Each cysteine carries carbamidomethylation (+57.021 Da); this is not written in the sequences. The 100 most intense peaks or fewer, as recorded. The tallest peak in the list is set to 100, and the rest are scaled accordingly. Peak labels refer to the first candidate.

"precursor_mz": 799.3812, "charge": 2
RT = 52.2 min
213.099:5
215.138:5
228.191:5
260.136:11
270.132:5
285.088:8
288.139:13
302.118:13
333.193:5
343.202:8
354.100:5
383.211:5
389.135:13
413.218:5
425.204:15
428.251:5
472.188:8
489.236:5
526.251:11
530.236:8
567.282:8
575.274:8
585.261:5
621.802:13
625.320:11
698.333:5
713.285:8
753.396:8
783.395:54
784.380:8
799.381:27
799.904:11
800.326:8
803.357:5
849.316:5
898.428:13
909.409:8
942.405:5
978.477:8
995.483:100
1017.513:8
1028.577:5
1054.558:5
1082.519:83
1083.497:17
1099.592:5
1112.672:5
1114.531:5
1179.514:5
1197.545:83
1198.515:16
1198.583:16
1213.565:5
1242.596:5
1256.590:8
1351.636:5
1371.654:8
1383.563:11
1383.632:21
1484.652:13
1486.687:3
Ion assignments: {"215.138": "b2", "383.211": "b3-H2O", "489.236": "y9-H2O++", "585.261": "b5-H2O", "625.320": "y5", "783.395": "y7", "799.381": "prec++", "898.428": "y8", "995.483": "y9", "1082.519": "y10", "1179.514": "y11-H2O", "1197.545": "y11", "1383.632": "y12", "1484.652": "y13"}
Suggested sequence: ITWDSPDGTVTSYR
Reliability: 0.99
Modifications: none
Formula: C70H104N18O25
Error: +3.7 ppm
Matched intensity: 53%
Measured neutral mass: 1596.748 Da
Stretches of unproven order: G8-T9, V10-R14

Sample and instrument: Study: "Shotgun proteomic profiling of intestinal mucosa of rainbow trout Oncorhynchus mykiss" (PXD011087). This one is from Oncorhynchus mykiss. Sample conditions: material: posterior intestinal mucosa; treatment: mock exposure (sterile tryptic soya broth); time: 3 days post exposure; extract: FASP tryptic digest. For digestion, trypsin was used. Spectra were acquired on TripleTOF 5600.